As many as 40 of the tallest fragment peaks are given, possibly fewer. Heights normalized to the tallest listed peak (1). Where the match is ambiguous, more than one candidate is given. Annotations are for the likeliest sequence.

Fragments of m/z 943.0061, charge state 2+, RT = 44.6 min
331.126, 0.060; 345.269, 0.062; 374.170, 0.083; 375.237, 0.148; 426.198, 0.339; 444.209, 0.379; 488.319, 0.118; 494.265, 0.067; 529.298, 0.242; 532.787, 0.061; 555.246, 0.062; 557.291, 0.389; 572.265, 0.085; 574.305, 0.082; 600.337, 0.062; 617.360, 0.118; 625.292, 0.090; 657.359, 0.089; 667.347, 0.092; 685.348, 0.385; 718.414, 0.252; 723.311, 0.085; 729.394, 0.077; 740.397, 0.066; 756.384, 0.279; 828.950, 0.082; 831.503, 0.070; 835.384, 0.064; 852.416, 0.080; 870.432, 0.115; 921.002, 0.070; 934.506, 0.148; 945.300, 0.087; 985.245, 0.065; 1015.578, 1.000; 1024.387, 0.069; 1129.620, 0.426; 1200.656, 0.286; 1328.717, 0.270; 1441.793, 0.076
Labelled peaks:
375.237  y3 +SLR
488.319  y4 +L
617.360  y5 +E
718.414  y6 +T
831.503  y7 +L
1015.578  y9 +PS
1129.620  y10 +N
1200.656  y11 +A
1328.717  y12 +Q
1441.793  y13 +L
828.950  y16++ +GSA
444.209  b5
557.291  b6 +L
685.348  b7 +Q
756.384  b8 +A
870.432  b9 +N
600.337  y5-NH3
426.198  b5-H2O
667.347  b7-H2O
852.416  b9-H2O
529.298  a6
657.359  a7
Likeliest peptide: DIGSALQANPSLTELSLR
Reliability: 99%
Next best: none
Calculated monoisotopic mass: 1883.9953 Da; Precursor mass error: +1.3 ppm; Backbone bonds with an ion: 11 of 17; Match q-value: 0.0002; Neutral mass: 1883.998 Da

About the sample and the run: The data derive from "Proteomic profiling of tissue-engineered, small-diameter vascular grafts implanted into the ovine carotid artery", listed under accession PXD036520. The sample originates from Ovis aries. Proteins were proteolysed with trypsin. The measurements were made on timsTOF Pro.